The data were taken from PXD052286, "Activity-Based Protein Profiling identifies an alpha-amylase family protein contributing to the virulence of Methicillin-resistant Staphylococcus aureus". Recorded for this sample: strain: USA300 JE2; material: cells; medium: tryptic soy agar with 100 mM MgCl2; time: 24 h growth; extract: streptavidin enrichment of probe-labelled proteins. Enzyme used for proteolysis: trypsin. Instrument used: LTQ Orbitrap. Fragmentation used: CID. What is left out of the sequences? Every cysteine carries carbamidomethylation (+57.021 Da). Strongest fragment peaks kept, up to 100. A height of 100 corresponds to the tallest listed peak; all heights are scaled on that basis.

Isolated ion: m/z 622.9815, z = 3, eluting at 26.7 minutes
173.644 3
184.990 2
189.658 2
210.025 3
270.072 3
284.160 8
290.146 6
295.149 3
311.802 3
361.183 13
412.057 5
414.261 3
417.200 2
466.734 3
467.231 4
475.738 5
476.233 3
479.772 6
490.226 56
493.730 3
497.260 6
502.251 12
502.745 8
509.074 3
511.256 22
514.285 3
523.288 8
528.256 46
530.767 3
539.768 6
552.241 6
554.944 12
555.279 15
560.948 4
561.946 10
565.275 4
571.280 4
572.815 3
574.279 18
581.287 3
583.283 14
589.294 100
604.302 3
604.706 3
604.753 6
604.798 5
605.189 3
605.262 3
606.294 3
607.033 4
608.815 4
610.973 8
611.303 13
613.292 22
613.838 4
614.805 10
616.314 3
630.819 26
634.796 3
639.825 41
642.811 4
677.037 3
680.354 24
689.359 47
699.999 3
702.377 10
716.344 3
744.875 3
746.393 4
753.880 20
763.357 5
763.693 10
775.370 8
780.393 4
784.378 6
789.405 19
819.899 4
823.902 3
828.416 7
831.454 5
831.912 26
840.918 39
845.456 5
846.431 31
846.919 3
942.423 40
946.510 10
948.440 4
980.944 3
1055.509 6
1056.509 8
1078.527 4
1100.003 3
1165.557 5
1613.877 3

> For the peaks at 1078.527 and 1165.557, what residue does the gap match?
That is a gap of 87.030, so it matches serine (S) (residue mass 87.032).

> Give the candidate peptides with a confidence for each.
SVLGDHVNQAGSLVEADR
Match probability: 99%

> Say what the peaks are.
ion	m/z
y5	589.29
y4	490.23
b14^2+	689.36
b13^2+	639.83
y16^2+	840.92
y8	846.43
y16-H2O^2+	831.91
b13-H2O^2+	630.82
b14-H2O^2+	680.35
b10^2+	511.26
b15^2+	753.88
y7	789.41
b12-H2O^2+	574.28
b12^2+	583.28
y3	361.18
b10-H2O^2+	502.25
y6	702.38
y15-H2O^2+	775.37
b10-NH3^2+	502.75
y8-H2O	828.42
b11^2+	539.77
y2	290.15
y15^2+	784.38
b9^2+	475.74
b12	1165.56
b16-H2O^2+	780.39
y5-H2O	571.28
b11	1078.53
b9-H2O^2+ 13C	467.23
y16^3+	560.95
b9-H2O^2+	466.73
b15-H2O^2+	744.88
b11-H2O^2+	530.77
b17^2+	846.92
y5^2+	295.15